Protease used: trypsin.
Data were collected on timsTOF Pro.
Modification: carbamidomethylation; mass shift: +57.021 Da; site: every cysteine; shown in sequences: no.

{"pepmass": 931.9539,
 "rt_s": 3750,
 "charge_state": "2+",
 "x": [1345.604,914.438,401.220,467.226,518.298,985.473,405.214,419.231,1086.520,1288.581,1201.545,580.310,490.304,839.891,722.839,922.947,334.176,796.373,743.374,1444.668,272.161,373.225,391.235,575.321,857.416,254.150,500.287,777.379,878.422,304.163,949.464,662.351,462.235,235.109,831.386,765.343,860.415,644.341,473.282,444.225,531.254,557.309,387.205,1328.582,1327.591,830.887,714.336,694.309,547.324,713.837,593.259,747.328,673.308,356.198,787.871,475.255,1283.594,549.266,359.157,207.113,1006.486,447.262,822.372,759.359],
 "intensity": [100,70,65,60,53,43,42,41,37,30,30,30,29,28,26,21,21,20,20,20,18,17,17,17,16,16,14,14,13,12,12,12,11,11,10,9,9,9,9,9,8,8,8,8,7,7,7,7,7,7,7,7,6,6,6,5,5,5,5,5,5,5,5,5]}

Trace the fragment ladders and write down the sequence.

The neutral mass calculated from the precursor m/z 931.9539 and charge 2+ is 1861.893 Da.

y ions: C-terminus first, starting mass water plus a proton (19.018):
y2 304.163: +285.145 = a gap (could be E + R, or V + W, in either order)
y3 467.226: +163.063 = Y
y4 580.310: +113.084 = L/I
y5 743.374: +163.064 = Y
y6 857.416: +114.042 = N
y7 914.438: +57.022 = G
y8 985.473: +71.035 = A
y9 1086.520: +101.047 = T
y10 1201.545: +115.025 = D
y11 1288.581: +87.036 = S
y12 1345.604: +57.023 = G
y13 1444.668: +99.064 = V
How far from the last y ion to MH+? 418.23 = residues left unassigned

b ions read from the N-terminal end; the starting point is a proton (1.007):
b(n) 272.161: +271.154 = residues left unassigned
b(n) 419.231: +147.070 = F
b(n) 518.298: +99.067 = V
b(n) 575.321: +57.023 = G
b(n) 662.351: +87.030 = S
b(n) 777.379: +115.028 = D
b(n) 878.422: +101.043 = T
b(n) 949.464: +71.042 = A
b(n) 1006.486: +57.022 = G
b(n) 1283.594: +277.108 = a gap (could be N + Y, in either order)

Putting the steps together: [gap 271.154]FVGSDTAGNYLY[gap 285.145]. This is not a full sequence. L is written for L/I.

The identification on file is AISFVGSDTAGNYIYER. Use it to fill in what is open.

Gap 271.154 -> AIS (271.153)
Gap 285.145 -> ER (285.144)
Whole peptide: calculated 1861.885 Da, measured 1861.893.

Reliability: very high, 99%
Peak annotations: 207.113 (internal-SF-CO); 235.109 (internal-SF); 254.150 (b3-H2O); 272.161 (b3); 304.163 (y2); 334.176 (internal-SFV); 359.157 (internal-VGSD); 391.235 (a4); 401.220 (b4-H2O); 419.231 (b4); 447.262 (internal-ISFV); 467.226 (y3); 490.304 (a5); 500.287 (b5-H2O); 518.298 (b5); 547.324 (a6); 557.309 (b6-H2O); 575.321 (b6); 580.310 (y4); 644.341 (b7-H2O); 662.351 (b7); 673.308 (y12(2+)); 713.837 (y13-H2O(2+)); 714.336 (y13-H2O(2+) M+1); 722.839 (y13(2+)); 743.374 (y5); 777.379 (b8); 796.373 (y14(2+)); 830.887 (y15-H2O(2+)); 831.386 (y15-H2O(2+) M+1); 839.891 (y15(2+)); 857.416 (y6); 860.415 (b9-H2O); 878.422 (b9); 914.438 (y7); 922.947 (precursor-H2O(2+)); 949.464 (b10); 985.473 (y8); 1006.486 (b11); 1086.520 (y9); 1201.545 (y10); 1283.594 (b13); 1288.581 (y11); 1327.591 (y12-H2O); 1328.582 (y12-NH3); 1345.604 (y12); 1444.668 (y13)